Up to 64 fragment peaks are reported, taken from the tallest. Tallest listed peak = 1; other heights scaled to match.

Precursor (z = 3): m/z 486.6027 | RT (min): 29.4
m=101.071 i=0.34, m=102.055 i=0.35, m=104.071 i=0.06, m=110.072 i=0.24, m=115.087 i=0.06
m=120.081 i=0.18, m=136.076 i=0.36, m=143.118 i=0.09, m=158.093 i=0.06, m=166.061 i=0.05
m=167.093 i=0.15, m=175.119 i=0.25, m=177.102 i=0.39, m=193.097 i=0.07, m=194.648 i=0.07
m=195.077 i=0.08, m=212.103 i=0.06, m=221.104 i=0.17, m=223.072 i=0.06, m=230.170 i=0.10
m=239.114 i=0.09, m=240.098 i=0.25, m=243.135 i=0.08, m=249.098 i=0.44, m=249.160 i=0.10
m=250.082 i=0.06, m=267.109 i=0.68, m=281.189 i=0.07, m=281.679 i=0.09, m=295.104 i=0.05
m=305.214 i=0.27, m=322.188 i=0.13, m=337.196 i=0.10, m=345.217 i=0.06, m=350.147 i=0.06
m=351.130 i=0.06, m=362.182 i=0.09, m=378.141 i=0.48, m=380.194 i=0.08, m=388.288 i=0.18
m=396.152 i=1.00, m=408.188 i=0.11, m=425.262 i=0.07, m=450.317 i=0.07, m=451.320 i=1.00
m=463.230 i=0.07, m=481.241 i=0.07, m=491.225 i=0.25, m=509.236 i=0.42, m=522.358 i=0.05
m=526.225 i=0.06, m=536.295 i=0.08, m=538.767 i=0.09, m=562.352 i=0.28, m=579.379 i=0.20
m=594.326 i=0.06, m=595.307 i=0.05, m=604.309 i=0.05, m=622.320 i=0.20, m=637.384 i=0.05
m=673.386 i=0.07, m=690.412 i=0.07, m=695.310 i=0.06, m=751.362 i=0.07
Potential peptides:
  EHELLEQQK[+304.2071]	confident, 99%
Chemical formula: C57[13C]7H105N15[15N]2O21
Calculated mass: 1456.7846 Da
Precursor error: +1.1 ppm
Share of listed intensity explained: 62%
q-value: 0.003
Order not shown by the fragments: E1-H2
Ions assigned:
m=101.071 i=0.34 [immonium Q], m=102.055 i=0.35 [a1], m=104.071 i=0.06 [unassigned], m=110.072 i=0.24 [immonium H], m=115.087 i=0.06 [unassigned]
m=120.081 i=0.18 [unassigned], m=136.076 i=0.36 [unassigned], m=143.118 i=0.09 [unassigned], m=158.093 i=0.06 [unassigned], m=166.061 i=0.05 [unassigned]
m=167.093 i=0.15 [unassigned], m=175.119 i=0.25 [unassigned], m=177.102 i=0.39 [unassigned], m=193.097 i=0.07 [unassigned], m=194.648 i=0.07 [unassigned]
m=195.077 i=0.08 [unassigned], m=212.103 i=0.06 [unassigned], m=221.104 i=0.17 [unassigned], m=223.072 i=0.06 [unassigned], m=230.170 i=0.10 [unassigned]
m=239.114 i=0.09 [a2], m=240.098 i=0.25 [unassigned], m=243.135 i=0.08 [internal-EL], m=249.098 i=0.44 [b2-18], m=249.160 i=0.10 [unassigned]
m=250.082 i=0.06 [unassigned], m=267.109 i=0.68 [b2], m=281.189 i=0.07 [unassigned], m=281.679 i=0.09 [y2-17^2+], m=295.104 i=0.05 [unassigned]
m=305.214 i=0.27 [cleaved tag], m=322.188 i=0.13 [unassigned], m=337.196 i=0.10 [unassigned], m=345.217 i=0.06 [unassigned], m=350.147 i=0.06 [unassigned]
m=351.130 i=0.06 [unassigned], m=362.182 i=0.09 [internal-HEL-18], m=378.141 i=0.48 [b3-18], m=380.194 i=0.08 [internal-HEL], m=388.288 i=0.18 [unassigned]
m=396.152 i=1.00 [b3], m=408.188 i=0.11 [unassigned], m=425.262 i=0.07 [unassigned], m=450.317 i=0.07 [unassigned], m=451.320 i=1.00 [y1]
m=463.230 i=0.07 [unassigned], m=481.241 i=0.07 [a4], m=491.225 i=0.25 [b4-18], m=509.236 i=0.42 [b4], m=522.358 i=0.05 [unassigned]
m=526.225 i=0.06 [unassigned], m=536.295 i=0.08 [unassigned], m=538.767 i=0.09 [unassigned], m=562.352 i=0.28 [y2-17], m=579.379 i=0.20 [y2]
m=594.326 i=0.06 [a5], m=595.307 i=0.05 [unassigned], m=604.309 i=0.05 [b5-18], m=622.320 i=0.20 [b5], m=637.384 i=0.05 [unassigned]
m=673.386 i=0.07 [unassigned], m=690.412 i=0.07 [y3-17], m=695.310 i=0.06 [unassigned], m=751.362 i=0.07 [b6]

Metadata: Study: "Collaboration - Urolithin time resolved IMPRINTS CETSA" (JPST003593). Sample from Homo sapiens. HEK293 cells treated, heat-challenged (IMPRINTS-CETSA), soluble proteins digested, TMT16-labelled, pooled and fractionated offline; fractions analysed by LC-MS/MS on a Q Exactive. Experimental condition: strain: HEK293; material: cells; fraction: 18. Peptides were produced with trypsin as the protease. Fragment spectra were generated by HCD and measured on Q Exactive.